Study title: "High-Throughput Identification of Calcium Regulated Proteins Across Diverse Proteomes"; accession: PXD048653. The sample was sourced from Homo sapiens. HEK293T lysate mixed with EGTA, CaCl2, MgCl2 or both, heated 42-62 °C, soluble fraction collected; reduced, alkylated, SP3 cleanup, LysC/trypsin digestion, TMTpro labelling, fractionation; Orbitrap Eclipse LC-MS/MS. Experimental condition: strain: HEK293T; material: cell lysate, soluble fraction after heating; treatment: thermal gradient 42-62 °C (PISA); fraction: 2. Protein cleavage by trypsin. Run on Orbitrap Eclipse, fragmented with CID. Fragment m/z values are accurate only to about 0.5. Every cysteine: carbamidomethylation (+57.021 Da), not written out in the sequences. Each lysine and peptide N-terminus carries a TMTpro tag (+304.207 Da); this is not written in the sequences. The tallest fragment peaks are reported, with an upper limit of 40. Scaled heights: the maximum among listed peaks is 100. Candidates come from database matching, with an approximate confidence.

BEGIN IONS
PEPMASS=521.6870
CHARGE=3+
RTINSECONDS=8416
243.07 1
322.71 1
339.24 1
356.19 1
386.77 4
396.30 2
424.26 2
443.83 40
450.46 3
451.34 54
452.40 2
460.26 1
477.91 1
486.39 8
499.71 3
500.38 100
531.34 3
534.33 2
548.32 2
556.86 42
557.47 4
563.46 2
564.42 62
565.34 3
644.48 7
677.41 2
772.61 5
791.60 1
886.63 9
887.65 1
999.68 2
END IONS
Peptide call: ILIQNLIK (0.45) or ILLQNLLK (0.35) or LLLQNILK (0.20)
The I/L forms fit the peaks equally well.
Neutral mass: 1562.039 Da
Peaks accounted for for the first candidate: b4^2 at 386.77, b5^2 at 443.83, y1 at 451.34, y1 M+1 at 452.40, b6^2 at 500.38, b2 at 531.34, b7^2 at 556.86, y2 at 564.42, y2 M+1 at 565.34, b3 at 644.48, b4 at 772.61, y4 at 791.60, b5 at 886.63, b5 M+1 at 887.65, b6 at 999.68